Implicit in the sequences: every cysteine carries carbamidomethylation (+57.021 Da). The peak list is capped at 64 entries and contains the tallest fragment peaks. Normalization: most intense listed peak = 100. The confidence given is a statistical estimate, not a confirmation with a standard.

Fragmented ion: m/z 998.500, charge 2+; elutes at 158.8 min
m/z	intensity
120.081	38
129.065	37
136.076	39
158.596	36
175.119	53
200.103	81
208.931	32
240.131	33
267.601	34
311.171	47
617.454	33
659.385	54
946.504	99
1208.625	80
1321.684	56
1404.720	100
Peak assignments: 175.12 = y1 | 659.39 = y7 | 946.50 = y9 | 1208.63 = y11 | 1321.68 = y12 | 129.07 = b2 | 200.10 = b3 | 1404.72 = y13-64 | 120.08 = F immonium
Ranking:
1. AGAQSIM[Oxidation]IFDTWGGVLTGR, 0.90
Modified residues: oxidation on M7 | Formula: C88H138N24O27S | Theoretical neutral mass: 1994.9884 Da | Intensity explained: 70% | Source protein: Uroporphyrinogen decarboxylase (hemE, B4EYT8) | Location: 199-217 | Protein's organism: Proteus mirabilis | Observed mass: 1994.985 Da

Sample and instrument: The study covers Candida albicans and Proteus mirabilis HI4320. Sample details: strain: HI4320; medium: KBM cell culture medium; treatment: none (unconditioned medium); time: 5 h. Proteins were cut into peptides with trypsin. MS used: Q Exactive HF.